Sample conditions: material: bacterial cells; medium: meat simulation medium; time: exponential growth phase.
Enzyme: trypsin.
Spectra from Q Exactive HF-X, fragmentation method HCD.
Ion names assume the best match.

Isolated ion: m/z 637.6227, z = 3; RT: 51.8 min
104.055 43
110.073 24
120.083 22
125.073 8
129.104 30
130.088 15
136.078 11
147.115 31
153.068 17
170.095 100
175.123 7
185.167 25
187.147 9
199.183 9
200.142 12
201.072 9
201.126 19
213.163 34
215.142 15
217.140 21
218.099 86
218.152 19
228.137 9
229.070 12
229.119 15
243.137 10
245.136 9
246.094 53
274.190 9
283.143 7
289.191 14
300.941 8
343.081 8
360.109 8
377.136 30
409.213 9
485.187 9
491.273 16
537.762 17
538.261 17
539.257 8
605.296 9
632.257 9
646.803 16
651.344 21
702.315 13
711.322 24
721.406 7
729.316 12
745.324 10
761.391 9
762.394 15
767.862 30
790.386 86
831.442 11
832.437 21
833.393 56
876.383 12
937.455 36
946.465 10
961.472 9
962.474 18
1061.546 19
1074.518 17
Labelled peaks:
147.115 → y1 +K
218.152 → y2 +A
289.191 → y3 +A
491.273 → y5 +MA
790.386 → y8 +PSD
937.455 → y9 +F
1074.518 → y10 +H
537.762 → y10(2+)
646.803 → y12(2+) +SM
711.322 → y13(2+) +E
767.862 → y14(2+) +I
833.393 → y15(2+) +M
246.094 → b2 +NM
377.136 → b3 +M
129.104 → y1-H2O
130.088 → y1-NH3
200.142 → y2-H2O
201.126 → y2-NH3
702.315 → y13-H2O(2+)
229.070 → b2-NH3
360.109 → b3-NH3
218.099 → a2
215.142 → int(IE-CO)
217.140 → int(MI-CO)
243.137 → int(IE)
245.136 → int(MI)
485.187 → int(ESMH)
104.055 → imm. M
110.073 → imm. H
120.083 → imm. F
538.261 → y10(2+)+i
Candidate: NMMIESMHFPSDMAAAK
Assignment confidence: 99%
Modified residues: none; Formula: C80H127N21O25S4; Precursor error: +14.0 ppm; Matched intensity: 62%; Cleavages seen: 11 of 16; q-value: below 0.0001; Residues the ladder does not order: N1-M2, S6-M7, P10-D12, M13-A14